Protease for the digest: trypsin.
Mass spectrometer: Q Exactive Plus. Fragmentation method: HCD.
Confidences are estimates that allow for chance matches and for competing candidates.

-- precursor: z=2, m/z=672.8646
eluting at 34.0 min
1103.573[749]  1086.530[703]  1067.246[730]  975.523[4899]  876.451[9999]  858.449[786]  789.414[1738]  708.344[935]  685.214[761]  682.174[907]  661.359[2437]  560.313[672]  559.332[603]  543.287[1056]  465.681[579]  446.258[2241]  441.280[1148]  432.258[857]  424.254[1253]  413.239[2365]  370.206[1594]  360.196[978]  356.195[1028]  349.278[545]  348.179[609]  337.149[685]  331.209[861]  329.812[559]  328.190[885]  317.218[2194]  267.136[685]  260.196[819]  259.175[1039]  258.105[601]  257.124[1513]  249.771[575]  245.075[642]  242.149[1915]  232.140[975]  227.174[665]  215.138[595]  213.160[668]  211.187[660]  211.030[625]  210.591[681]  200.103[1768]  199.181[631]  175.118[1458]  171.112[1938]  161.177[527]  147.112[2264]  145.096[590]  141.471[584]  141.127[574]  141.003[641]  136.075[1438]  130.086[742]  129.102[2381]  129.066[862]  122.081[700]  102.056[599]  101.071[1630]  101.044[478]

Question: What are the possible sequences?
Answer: LGAQVSQTQTGVR
Confidence: 99%

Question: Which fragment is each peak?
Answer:
175.118 y1
331.209 y3
432.258 y4
560.313 y5
661.359 y6
789.414 y7
876.451 y8
975.523 y9
1103.573 y10
171.112 b2
242.149 b3
370.206 b4
543.287 y5-17
858.449 y8-18
257.124 internal GAQ
101.071 immonium Q

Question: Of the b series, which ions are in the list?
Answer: b2, b3 and b4.

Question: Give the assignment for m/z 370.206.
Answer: At m/z 370.206: b4, corresponding to the first 4 residues (LGAQ), charge 1+.